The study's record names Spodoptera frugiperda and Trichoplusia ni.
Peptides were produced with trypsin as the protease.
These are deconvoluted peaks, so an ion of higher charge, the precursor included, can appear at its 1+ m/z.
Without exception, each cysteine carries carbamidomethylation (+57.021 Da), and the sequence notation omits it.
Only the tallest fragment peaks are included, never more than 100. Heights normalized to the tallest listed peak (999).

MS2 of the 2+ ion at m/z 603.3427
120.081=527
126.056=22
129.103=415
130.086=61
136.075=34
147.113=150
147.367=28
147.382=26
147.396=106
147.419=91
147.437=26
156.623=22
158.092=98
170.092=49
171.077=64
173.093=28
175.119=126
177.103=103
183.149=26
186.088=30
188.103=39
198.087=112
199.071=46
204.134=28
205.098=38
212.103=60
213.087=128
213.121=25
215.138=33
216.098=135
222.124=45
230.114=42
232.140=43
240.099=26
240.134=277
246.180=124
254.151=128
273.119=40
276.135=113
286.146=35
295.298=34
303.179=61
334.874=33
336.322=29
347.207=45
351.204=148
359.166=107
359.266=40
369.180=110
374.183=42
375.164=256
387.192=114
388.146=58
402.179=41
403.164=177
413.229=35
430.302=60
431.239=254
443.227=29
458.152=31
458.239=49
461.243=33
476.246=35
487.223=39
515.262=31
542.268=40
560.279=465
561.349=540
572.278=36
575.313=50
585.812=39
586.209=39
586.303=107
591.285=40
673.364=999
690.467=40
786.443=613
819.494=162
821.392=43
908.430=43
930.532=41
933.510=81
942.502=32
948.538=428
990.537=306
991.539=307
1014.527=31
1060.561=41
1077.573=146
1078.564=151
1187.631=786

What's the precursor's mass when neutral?
M = (m/z − 1.00728) × 2 = 1204.671 Da.

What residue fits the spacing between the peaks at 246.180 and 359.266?
Here the gap is 113.086, a match for leucine or isoleucine (L/I) with its residue mass of 113.084.

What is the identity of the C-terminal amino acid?
That is lysine (K).

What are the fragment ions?
147.113 (y1+), 246.180 (y2+), 359.266 (y3+), 430.302 (y4+), 690.467 (y6+), 819.494 (y7+), 948.538 (y8+), 387.192 (b3+), 129.103 (y1-H2O+), 130.086 (y1-NH3+), 930.532 (y8-H2O+), 240.134 (b2-H2O+), 369.180 (b3-H2O+), 942.502 (b8-H2O+), 120.081 (imm F)

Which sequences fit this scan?
EKEEFLALVK (confidence 0.99)

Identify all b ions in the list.
b3.

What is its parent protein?
E3 ubiquitin-protein ligase CHFR (LOC113497420, A0A7E5VWQ3, Trichoplusia ni), residues 291 to 300.